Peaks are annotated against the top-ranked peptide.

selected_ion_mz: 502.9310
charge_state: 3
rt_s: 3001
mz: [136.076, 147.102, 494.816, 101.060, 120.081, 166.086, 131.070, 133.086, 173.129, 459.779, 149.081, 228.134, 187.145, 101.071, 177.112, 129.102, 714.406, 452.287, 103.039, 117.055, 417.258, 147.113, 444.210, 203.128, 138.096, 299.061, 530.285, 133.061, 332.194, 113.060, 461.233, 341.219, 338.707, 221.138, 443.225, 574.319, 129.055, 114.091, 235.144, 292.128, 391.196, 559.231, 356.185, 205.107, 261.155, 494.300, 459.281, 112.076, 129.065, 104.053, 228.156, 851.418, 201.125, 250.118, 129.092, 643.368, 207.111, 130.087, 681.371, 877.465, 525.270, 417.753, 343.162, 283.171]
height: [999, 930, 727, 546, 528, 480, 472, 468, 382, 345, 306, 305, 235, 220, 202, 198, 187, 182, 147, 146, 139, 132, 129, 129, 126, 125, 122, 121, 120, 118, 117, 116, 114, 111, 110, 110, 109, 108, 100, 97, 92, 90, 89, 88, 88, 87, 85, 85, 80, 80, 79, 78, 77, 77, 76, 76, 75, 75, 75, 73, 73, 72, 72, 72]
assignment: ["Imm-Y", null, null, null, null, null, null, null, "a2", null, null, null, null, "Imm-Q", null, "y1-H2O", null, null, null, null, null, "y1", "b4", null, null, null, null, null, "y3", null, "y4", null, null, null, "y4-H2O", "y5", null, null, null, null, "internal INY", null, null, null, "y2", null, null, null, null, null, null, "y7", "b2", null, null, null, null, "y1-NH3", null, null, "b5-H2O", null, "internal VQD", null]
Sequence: TVQDVINYIEANK (prob. 98%)
Mass error: -0.9 ppm; Backbone bonds with an ion: 8 of 12; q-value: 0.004

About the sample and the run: The peptides result from digestion with trypsin. MS instrument: Q Exactive HF | fragmentation: HCD.